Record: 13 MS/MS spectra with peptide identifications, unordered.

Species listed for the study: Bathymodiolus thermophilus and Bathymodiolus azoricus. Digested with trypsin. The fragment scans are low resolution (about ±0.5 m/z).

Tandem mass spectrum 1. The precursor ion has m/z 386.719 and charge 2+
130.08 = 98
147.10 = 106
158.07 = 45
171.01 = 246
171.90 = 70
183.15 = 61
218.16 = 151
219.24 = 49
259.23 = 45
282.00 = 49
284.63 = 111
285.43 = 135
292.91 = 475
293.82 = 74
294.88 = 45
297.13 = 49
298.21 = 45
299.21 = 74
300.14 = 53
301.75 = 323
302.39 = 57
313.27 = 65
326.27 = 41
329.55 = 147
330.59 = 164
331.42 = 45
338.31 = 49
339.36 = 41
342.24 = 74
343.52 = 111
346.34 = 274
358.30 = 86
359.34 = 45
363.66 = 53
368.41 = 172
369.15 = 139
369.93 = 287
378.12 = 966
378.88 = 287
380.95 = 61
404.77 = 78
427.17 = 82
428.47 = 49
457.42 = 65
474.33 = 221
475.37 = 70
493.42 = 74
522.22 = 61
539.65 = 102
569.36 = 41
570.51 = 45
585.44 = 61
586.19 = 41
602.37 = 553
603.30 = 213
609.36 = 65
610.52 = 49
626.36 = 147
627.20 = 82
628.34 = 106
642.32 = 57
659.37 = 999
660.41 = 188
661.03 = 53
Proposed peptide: LGQQQAK
P(correct): 0.99
PTMs: none; Formula: C32H57N11O11; Intensity explained: 54%; Backbone bonds with an ion: 6 of 6; Residues whose order the peaks leave open: none
Peak assignments:
m/z 130.08: y1-NH3
m/z 147.10: y1
m/z 171.01: b2
m/z 218.16: y2
m/z 299.21: b3
m/z 301.75: y5^2
m/z 346.34: y3
m/z 378.12: precursor-H2O^2
m/z 427.17: b4
m/z 474.33: y4
m/z 475.37: y4 13C
m/z 602.37: y5
m/z 603.30: y5 13C
m/z 609.36: b6-NH3
m/z 626.36: b6
m/z 642.32: y6-NH3
m/z 659.37: y6
m/z 660.41: y6 13C

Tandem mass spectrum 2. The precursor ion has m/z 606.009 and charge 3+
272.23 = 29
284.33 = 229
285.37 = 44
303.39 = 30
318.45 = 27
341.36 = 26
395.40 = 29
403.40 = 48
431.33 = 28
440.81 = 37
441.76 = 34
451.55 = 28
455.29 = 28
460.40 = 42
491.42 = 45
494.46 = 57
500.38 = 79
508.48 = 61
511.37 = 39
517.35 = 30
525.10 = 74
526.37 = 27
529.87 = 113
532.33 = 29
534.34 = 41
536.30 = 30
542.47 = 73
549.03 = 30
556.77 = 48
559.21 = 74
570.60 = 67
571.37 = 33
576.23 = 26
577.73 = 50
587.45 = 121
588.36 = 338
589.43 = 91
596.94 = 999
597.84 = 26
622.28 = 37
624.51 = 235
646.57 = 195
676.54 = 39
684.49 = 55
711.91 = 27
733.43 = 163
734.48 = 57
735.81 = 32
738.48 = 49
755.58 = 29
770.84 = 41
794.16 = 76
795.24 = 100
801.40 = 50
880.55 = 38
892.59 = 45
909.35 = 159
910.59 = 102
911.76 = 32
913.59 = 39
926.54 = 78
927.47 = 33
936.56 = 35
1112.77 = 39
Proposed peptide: LNIALVPGSAFGAPGYIR
P(correct): 0.99
PTMs: none; Formula: C85H134N22O22; Intensity explained: 41%; Backbone bonds with an ion: 7 of 17; Residues whose order the peaks leave open: L1-N2, A4-L5, P7-A10, A13-R18
Peak assignments:
m/z 341.36: b3
m/z 587.45: y5-H2O
m/z 596.94: y12^2
m/z 624.51: b6
m/z 646.57: y13^2
m/z 676.54: y6
m/z 733.43: y7
m/z 734.48: y7 13C
m/z 738.48: y15^2
m/z 795.24: y16^2
m/z 880.55: y8
m/z 936.56: b10

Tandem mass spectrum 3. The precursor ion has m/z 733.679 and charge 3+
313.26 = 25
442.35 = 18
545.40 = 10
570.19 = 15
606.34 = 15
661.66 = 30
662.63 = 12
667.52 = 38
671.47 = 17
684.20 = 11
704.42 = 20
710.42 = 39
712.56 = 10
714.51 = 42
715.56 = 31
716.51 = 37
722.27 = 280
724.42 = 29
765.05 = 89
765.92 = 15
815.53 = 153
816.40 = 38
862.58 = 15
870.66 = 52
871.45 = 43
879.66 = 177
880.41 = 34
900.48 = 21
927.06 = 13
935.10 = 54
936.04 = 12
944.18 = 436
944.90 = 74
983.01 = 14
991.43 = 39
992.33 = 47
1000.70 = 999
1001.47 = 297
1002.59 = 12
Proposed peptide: AQLEQTTSEYDMEKLQER
P(correct): 0.90
PTMs: none; Formula: C91H147N25O36S; Intensity explained: 62%; Backbone bonds with an ion: 6 of 17; Residues whose order the peaks leave open: A1-Q2, S8-R18
Peak assignments:
m/z 313.26: b3
m/z 667.52: y16^3
m/z 714.51: y11^2
m/z 765.05: y12^2
m/z 815.53: y13^2
m/z 879.66: y14^2
m/z 935.10: y15-H2O^2
m/z 944.18: y15^2
m/z 991.43: y16-H2O^2
m/z 1000.70: y16^2

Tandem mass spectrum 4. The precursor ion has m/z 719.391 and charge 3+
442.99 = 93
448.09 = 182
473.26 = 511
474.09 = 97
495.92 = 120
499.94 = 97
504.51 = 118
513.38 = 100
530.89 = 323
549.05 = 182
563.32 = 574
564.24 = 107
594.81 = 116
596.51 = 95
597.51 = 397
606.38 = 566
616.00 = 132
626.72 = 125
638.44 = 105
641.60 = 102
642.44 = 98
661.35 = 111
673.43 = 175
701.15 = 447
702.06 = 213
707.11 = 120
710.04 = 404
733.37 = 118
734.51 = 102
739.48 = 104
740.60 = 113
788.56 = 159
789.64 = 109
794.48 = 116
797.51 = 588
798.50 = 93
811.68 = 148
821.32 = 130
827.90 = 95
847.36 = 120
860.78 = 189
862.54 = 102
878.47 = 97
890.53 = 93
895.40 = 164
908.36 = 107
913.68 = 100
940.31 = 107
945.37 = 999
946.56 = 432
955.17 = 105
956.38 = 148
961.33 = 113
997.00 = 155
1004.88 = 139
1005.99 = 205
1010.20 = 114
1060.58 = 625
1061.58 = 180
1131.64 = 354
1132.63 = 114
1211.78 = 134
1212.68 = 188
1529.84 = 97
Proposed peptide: QKLDQVVTIADPDGIPYGVK
P(correct): 0.90
PTMs: none; Formula: C97H158N24O31; Intensity explained: 54%; Backbone bonds with an ion: 7 of 19; Residues whose order the peaks leave open: Q1-V7, T8-I9, P12-D13, G14-I15, P16-G18, V19-K20
Peak assignments:
m/z 473.26: y9^2
m/z 513.38: b9^2
m/z 530.89: y10^2
m/z 549.05: b10^2
m/z 563.32: y5
m/z 564.24: y5 13C
m/z 597.51: b11-H2O^2
m/z 606.38: b11^2
m/z 673.43: y13^2
m/z 733.37: y7
m/z 788.56: b15-H2O^2
m/z 794.48: b7-NH3
m/z 797.51: b15^2
m/z 945.37: y9
m/z 946.56: y9 13C
m/z 956.38: b18^2
m/z 1060.58: y10
m/z 1061.58: y10 13C
m/z 1131.64: y11
m/z 1132.63: y11 13C
m/z 1211.78: b11

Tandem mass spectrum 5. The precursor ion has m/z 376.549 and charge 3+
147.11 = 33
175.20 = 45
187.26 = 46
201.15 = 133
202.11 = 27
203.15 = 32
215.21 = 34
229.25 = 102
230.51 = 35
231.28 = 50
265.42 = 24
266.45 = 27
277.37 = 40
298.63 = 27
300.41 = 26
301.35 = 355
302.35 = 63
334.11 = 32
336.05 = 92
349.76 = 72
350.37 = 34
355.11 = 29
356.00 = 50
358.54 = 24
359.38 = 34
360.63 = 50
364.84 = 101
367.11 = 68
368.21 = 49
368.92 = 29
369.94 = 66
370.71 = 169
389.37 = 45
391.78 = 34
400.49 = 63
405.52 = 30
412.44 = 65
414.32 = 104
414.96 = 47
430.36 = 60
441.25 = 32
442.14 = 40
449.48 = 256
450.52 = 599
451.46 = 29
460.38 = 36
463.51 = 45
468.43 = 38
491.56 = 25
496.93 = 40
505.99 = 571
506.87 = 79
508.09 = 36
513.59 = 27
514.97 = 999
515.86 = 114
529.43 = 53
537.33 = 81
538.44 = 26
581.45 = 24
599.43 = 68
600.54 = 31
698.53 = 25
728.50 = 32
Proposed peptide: VEKLEVEPGK
P(correct): 0.99
PTMs: none; Formula: C50H86N12O17; Intensity explained: 57%; Backbone bonds with an ion: 5 of 9; Residues whose order the peaks leave open: K3-E5, P8-K10
Peak assignments:
m/z 201.15: a2
m/z 229.25: b2
m/z 301.35: y3
m/z 370.71: precursor-H2O^3
m/z 414.32: b7^2
m/z 430.36: y4
m/z 450.52: y8^2
m/z 505.99: y9-H2O^2
m/z 514.97: y9^2
m/z 529.43: y5
m/z 599.43: b5
m/z 600.54: b5 13C
m/z 698.53: b6

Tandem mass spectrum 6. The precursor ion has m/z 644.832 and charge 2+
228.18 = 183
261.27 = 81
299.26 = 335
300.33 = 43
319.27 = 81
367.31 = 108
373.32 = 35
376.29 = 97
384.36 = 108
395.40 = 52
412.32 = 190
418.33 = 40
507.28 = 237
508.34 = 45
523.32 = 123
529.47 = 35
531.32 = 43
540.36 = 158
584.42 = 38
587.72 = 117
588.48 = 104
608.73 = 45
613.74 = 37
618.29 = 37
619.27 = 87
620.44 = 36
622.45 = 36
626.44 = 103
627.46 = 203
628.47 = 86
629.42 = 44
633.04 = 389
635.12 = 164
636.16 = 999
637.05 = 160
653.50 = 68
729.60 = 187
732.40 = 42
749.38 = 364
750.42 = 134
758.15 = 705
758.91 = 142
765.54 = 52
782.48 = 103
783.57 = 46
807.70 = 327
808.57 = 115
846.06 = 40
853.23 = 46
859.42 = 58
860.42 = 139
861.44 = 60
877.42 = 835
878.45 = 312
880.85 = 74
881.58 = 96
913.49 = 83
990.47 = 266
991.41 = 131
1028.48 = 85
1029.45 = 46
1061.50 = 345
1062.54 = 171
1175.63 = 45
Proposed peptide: INAIQIEMDNK
P(correct): 0.99
PTMs: none; Formula: C54H93N15O19S; Intensity explained: 53%; Backbone bonds with an ion: 9 of 10; Residues whose order the peaks leave open: N10-K11
Peak assignments:
m/z 228.18: b2
m/z 261.27: y2
m/z 299.26: b3
m/z 376.29: y3
m/z 384.36: a4
m/z 395.40: b4-NH3
m/z 412.32: b4
m/z 507.28: y4
m/z 508.34: y4 13C
m/z 523.32: b5-NH3
m/z 531.32: y9^2
m/z 540.36: b5
m/z 618.29: y5-H2O
m/z 619.27: y5-NH3
m/z 620.44: y5-NH3 13C
m/z 653.50: b6
m/z 732.40: y6-NH3
m/z 749.38: y6
m/z 750.42: y6 13C
m/z 765.54: b7-NH3
m/z 782.48: b7
m/z 783.57: b7 13C
m/z 859.42: y7-H2O
m/z 860.42: y7-NH3
m/z 861.44: y7-NH3 13C
m/z 877.42: y7
m/z 878.45: y7 13C
m/z 913.49: b8
m/z 990.47: y8
m/z 991.41: y8 13C
m/z 1028.48: b9
m/z 1029.45: b9 13C
m/z 1061.50: y9
m/z 1062.54: y9 13C
m/z 1175.63: y10

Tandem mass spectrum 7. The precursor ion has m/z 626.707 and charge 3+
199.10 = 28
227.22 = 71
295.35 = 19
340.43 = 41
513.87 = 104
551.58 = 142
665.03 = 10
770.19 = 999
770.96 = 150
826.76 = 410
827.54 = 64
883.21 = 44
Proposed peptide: ILIPLAGLIDKDQEIAR
P(correct): 0.90
PTMs: none; Formula: C85H148N22O25; Intensity explained: 88%; Backbone bonds with an ion: 3 of 16; Residues whose order the peaks leave open: P4-R17
Peak assignments:
m/z 199.10: a2
m/z 227.22: b2
m/z 340.43: b3
m/z 513.87: y14^3
m/z 551.58: y15^3
m/z 770.19: y14^2
m/z 826.76: y15^2
m/z 883.21: y16^2

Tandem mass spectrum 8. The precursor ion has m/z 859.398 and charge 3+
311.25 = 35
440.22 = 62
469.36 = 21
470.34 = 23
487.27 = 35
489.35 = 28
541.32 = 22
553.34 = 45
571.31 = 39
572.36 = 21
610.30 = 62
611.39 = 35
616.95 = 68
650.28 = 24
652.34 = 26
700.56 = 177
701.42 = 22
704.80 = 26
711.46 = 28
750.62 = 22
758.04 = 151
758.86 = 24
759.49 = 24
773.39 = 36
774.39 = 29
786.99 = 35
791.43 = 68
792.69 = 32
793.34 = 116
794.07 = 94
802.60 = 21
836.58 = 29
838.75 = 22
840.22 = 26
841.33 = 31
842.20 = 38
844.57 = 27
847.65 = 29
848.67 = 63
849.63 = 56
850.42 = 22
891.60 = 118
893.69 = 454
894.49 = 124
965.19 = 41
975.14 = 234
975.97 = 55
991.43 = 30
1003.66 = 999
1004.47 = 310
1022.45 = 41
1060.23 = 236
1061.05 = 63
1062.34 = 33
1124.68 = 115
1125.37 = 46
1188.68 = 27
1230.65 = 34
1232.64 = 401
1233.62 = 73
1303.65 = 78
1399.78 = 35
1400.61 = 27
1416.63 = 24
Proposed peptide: EAQELGYAEADPTFDVEGIDAAHK
P(correct): 0.99
PTMs: none; Formula: C112H166N28O42; Intensity explained: 56%; Backbone bonds with an ion: 11 of 23; Residues whose order the peaks leave open: E1-A2, A8-E9, P12-E17, G18-I19, D20-K24
Peak assignments:
m/z 440.22: b4-H2O
m/z 541.32: y5
m/z 553.34: b5-H2O
m/z 571.31: b5
m/z 610.30: b6-H2O
m/z 700.56: y13^2
m/z 711.46: y7
m/z 758.04: y14^2
m/z 773.39: b7-H2O
m/z 791.43: b7
m/z 793.34: y15^2
m/z 893.69: y17^2
m/z 975.14: y18^2
m/z 991.43: b9
m/z 1003.66: y19^2
m/z 1060.23: y20^2
m/z 1062.34: b10
m/z 1124.68: y21^2
m/z 1188.68: y22^2
m/z 1399.78: y13
m/z 1400.61: y13 13C

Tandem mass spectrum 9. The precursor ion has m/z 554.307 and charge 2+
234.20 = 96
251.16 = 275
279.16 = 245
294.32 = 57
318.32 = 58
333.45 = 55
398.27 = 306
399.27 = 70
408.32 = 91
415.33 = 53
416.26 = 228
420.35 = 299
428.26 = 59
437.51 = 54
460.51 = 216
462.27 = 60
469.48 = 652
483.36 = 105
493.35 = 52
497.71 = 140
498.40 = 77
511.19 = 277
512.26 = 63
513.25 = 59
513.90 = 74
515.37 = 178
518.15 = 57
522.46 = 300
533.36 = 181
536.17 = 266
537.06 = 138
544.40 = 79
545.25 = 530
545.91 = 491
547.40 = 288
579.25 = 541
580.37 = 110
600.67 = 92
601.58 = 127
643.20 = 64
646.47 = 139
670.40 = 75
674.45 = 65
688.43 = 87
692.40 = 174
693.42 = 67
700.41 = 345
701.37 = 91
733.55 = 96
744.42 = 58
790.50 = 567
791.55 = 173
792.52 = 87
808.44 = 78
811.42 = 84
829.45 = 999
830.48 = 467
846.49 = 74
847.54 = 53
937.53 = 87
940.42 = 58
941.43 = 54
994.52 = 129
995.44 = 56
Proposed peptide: LGM[Oxidation]GSLLSVSK
P(correct): 0.99
PTMs: oxidation on M3; Formula: C47H86N12O16S; Intensity explained: 32%; Backbone bonds with an ion: 8 of 10; Residues whose order the peaks leave open: S8-V9, S10-K11
Peak assignments:
m/z 234.20: y2
m/z 318.32: b3
m/z 420.35: y4
m/z 462.27: b5
m/z 469.48: y9^2
m/z 497.71: y10^2
m/z 515.37: y5-H2O
m/z 533.36: y5
m/z 545.25: precursor-H2O^2
m/z 646.47: y6
m/z 670.40: b7-H2O
m/z 688.43: b7
m/z 733.55: y7
m/z 790.50: y8
m/z 791.55: y8 13C
m/z 846.49: a9
m/z 937.53: y9
m/z 994.52: y10
m/z 995.44: y10 13C

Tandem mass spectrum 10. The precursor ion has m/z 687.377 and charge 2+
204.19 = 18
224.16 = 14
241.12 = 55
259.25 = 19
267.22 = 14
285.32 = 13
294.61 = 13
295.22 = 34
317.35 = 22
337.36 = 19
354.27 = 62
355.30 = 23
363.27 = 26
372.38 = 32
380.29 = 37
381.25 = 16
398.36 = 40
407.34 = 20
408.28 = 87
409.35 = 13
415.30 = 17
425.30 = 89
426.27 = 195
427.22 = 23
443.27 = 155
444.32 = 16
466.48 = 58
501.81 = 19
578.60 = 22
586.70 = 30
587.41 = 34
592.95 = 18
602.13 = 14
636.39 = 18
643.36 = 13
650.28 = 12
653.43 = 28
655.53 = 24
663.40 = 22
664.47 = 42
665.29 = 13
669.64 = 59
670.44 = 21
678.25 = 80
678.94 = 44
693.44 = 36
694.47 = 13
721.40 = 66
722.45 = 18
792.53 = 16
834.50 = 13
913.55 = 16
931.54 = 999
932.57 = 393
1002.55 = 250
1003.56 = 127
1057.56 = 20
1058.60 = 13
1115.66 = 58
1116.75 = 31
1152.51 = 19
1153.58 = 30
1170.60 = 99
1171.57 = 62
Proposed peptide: NGSLAPLGSM[Oxidation]LIGK
P(correct): 0.99
PTMs: oxidation on M10; Formula: C59H104N16O19S; Intensity explained: 78%; Backbone bonds with an ion: 7 of 13; Residues whose order the peaks leave open: N1-S3, P6-L7, S9-L11, G13-K14
Peak assignments:
m/z 204.19: y2
m/z 241.12: b3-H2O
m/z 317.35: y3
m/z 354.27: b4-H2O
m/z 425.30: b5-H2O
m/z 426.27: b5-NH3
m/z 427.22: b5-NH3 13C
m/z 443.27: b5
m/z 444.32: b5 13C
m/z 466.48: y9^2
m/z 653.43: b7
m/z 664.47: y6
m/z 665.29: y6 13C
m/z 678.25: precursor-H2O^2
m/z 693.44: b8-NH3
m/z 694.47: b8-NH3 13C
m/z 721.40: y7
m/z 722.45: y7 13C
m/z 931.54: y9
m/z 932.57: y9 13C
m/z 1002.55: y10
m/z 1003.56: y10 13C
m/z 1057.56: b11
m/z 1058.60: b11 13C
m/z 1115.66: y11
m/z 1116.75: y11 13C
m/z 1153.58: b12-NH3
m/z 1170.60: b12
m/z 1171.57: b12 13C

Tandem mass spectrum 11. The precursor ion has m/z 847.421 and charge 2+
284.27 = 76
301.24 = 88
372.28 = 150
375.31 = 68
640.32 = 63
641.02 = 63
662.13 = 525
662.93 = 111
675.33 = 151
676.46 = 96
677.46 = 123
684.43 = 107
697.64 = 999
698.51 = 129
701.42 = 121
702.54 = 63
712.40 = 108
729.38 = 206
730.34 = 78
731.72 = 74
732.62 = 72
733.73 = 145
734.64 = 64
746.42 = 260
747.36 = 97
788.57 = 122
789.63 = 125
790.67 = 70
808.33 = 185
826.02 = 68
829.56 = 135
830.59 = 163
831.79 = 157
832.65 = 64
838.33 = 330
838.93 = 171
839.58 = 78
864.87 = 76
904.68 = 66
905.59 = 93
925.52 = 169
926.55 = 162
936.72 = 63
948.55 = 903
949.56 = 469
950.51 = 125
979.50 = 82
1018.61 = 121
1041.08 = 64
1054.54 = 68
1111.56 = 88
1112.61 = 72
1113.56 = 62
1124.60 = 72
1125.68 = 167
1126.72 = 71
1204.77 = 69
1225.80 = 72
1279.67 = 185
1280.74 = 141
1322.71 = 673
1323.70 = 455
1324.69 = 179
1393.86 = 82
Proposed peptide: WNAPNYPSSGAFAALK
P(correct): 0.90
PTMs: none; Formula: C79H112N20O22; Intensity explained: 54%; Backbone bonds with an ion: 6 of 15; Residues whose order the peaks leave open: W1-N2, P7-S9, G10-K16
Peak assignments:
m/z 284.27: b2-NH3
m/z 301.24: b2
m/z 372.28: b3
m/z 662.13: y13^2
m/z 677.46: y7
m/z 697.64: y14^2
m/z 729.38: b6-NH3
m/z 730.34: b6-NH3 13C
m/z 746.42: b6
m/z 747.36: b6 13C
m/z 838.33: precursor-H2O^2
m/z 948.55: y10
m/z 949.56: y10 13C
m/z 1111.56: y11
m/z 1112.61: y11 13C
m/z 1225.80: y12
m/z 1322.71: y13
m/z 1323.70: y13 13C
m/z 1393.86: y14

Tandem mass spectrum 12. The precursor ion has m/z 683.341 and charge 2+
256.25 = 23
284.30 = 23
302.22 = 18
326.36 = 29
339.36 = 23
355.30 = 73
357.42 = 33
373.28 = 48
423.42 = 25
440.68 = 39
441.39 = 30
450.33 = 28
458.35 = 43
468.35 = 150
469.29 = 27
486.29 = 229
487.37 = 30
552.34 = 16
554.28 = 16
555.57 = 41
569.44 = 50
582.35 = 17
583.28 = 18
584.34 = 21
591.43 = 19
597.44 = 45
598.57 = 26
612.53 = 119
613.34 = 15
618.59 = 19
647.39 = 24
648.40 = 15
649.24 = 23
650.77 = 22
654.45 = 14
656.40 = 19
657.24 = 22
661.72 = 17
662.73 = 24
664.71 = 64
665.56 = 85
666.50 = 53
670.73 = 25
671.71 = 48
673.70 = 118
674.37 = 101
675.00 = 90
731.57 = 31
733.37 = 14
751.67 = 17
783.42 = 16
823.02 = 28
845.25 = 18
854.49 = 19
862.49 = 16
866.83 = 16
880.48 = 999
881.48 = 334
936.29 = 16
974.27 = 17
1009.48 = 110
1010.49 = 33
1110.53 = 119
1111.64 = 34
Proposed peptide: AAITEPSVM[Oxidation]MTAK
P(correct): 0.85
Runners-up: AAITEPSVMM[Oxidation]TAK 0.15
The fragments leave the site open.
PTMs: oxidation on M9; Formula: C57H100N14O20S2; Intensity explained: 62%; Backbone bonds with an ion: 6 of 12; Residues whose order the peaks leave open: P6-V8, M10-K13
Peak assignments (top candidate):
m/z 256.25: b3
m/z 339.36: b4-H2O
m/z 450.33: y4
m/z 458.35: a5
m/z 468.35: b5-H2O
m/z 486.29: b5
m/z 487.37: b5 13C
m/z 597.44: y5
m/z 612.53: y11^2
m/z 674.37: precursor-H2O^2
m/z 880.48: y8
m/z 881.48: y8 13C
m/z 1009.48: y9
m/z 1010.49: y9 13C
m/z 1110.53: y10
m/z 1111.64: y10 13C

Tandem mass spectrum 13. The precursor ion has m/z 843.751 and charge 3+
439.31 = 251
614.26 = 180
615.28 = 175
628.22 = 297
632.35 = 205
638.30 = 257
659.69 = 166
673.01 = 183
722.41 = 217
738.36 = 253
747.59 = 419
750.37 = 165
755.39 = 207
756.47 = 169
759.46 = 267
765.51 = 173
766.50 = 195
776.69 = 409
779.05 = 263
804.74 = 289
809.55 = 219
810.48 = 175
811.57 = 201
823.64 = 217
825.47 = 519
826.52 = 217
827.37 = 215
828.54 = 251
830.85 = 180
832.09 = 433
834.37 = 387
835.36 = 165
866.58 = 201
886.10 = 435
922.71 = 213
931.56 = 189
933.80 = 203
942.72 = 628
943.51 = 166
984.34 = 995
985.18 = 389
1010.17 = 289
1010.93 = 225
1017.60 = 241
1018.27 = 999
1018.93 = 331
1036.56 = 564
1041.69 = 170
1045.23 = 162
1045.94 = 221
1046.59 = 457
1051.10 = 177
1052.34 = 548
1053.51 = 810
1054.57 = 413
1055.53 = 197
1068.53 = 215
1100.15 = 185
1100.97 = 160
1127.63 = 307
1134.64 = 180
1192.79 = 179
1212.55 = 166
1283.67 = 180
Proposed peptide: VSSEGSVIYNPIASGDSGGTIVYEK
P(correct): 0.90
PTMs: none; Formula: C110H173N27O41; Intensity explained: 27%; Backbone bonds with an ion: 11 of 24; Residues whose order the peaks leave open: V1-V7, P11-I12, S14-G15, D16-S17, G19-V22, E24-K25
Peak assignments:
m/z 439.31: y3
m/z 628.22: b7-H2O
m/z 659.69: b13^2
m/z 747.59: y15^2
m/z 759.46: b8
m/z 804.74: y16^2
m/z 809.55: y7
m/z 823.64: b17-H2O^2
m/z 866.58: y8
m/z 886.10: y17^2
m/z 942.72: y18^2
m/z 1036.56: b10
m/z 1045.94: b22^2
m/z 1068.53: y10
m/z 1127.63: b23^2
m/z 1212.55: y12
m/z 1283.67: y13